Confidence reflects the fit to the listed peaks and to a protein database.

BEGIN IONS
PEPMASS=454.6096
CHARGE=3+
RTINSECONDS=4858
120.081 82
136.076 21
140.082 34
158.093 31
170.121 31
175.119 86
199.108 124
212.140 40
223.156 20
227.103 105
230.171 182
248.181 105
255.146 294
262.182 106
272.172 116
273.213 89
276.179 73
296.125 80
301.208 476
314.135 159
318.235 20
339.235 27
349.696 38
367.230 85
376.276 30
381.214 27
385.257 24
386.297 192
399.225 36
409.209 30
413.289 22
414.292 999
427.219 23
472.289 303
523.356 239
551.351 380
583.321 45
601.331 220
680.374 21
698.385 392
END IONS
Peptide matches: {"(tmt)-ALHIPESLPR": 0.99}
Precursor mass error: +2.9 ppm
Cleavages seen: 9 of 9
Protein's organism: Mus musculus
Precursor neutral mass: 1360.807 Da
What each peak is:
- y1, 175.119
- y2, 272.172
- y3, 385.257
- y4, 472.289
- y5, 601.331
- y6, 698.385
- y6(2+), 349.696
- b1, 301.208
- b2, 414.292
- b3, 551.351
- b3(2+), 276.179
- y1-NH3, 158.093
- y2-NH3, 255.146
- y5-H2O, 583.321
- y6-H2O, 680.374
- a1, 273.213
- a2, 386.297
- a3, 523.356
- int. PE-CO, 199.108
- int. PE, 227.103
- int. PES-H2O, 296.125
- int. PES, 314.135
- int. IPES, 427.219
- whole tag, 230.171

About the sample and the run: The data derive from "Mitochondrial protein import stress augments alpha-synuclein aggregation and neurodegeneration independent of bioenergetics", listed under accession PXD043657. The sample originates from Mus musculus. Triton X-100 insoluble spinal cord fraction, EasyPep trypsin/Lys-C digestion, TMT labelling, pooled, high-pH reversed-phase fractionation into 8 fractions, 135 min nanoLC gradient, Orbitrap Fusion Lumos, MS2 at 50k resolution. Recorded for this sample: material: spinal cord, Triton X-100 insoluble fraction; extract: 0.5% Triton X-100 insoluble fraction. The peptides result from digestion with trypsin. Measured on Orbitrap Fusion Lumos.